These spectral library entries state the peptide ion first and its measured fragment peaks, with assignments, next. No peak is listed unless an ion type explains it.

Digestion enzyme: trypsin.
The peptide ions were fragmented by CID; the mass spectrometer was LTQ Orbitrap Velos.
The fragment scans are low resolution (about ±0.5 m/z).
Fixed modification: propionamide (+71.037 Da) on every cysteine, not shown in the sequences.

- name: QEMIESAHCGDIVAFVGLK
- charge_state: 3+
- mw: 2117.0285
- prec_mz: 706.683
m/e | I | Ion
809.19 | 100 | y_15²⁺
931.29 | 64 | y_17²⁺
744.64 | 62 | y_14²⁺
733.56 | 55 | y_7
634.36 | 43 | y_6
627.98 | 43 | b_11-H2O²⁺
665.70 | 40 | y_12²⁺
865.76 | 38 | y_16²⁺
684.57 | 35 | b_12-H2O²⁺
734.57 | 28 | y_7+i
771.43 | 27 | b_7-H2O
1018.70 | 19 | y_10
921.15 | 18 | b_17-H2O²⁺
800.19 | 18 | y_15-H2O²⁺
563.39 | 18 | y_5
541.95 | 17 | b_9-H2O²⁺
846.62 | 17 | y_8
635.49 | 16 | y_6+i
1192.70 | 15 | y_11
843.18 | 15 | b_15-H2O²⁺
Confidence in the match: 0.99

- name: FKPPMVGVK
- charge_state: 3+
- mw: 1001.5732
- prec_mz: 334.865
m/e | I | Ion
402.21 | 100 | y_4
303.19 | 70 | y_3
364.29 | 47 | y_7²⁺
301.22 | 28 | b_5²⁺
428.35 | 24 | y_8²⁺
601.31 | 23 | b_5
201.60 | 19 | y_4²⁺
350.80 | 14 | b_6²⁺
403.27 | 13 | y_4+i
470.25 | 12 | b_4
316.10 | 10 | y_6²⁺
276.19 | 9 | b_2
129.04 | 9 | y_1-H2O
602.35 | 7 | b_5+i
453.26 | 6 | b_4-NH3
147.06 | 6 | y_1
533.29 | 6 | y_5
Confidence in the match: 0.99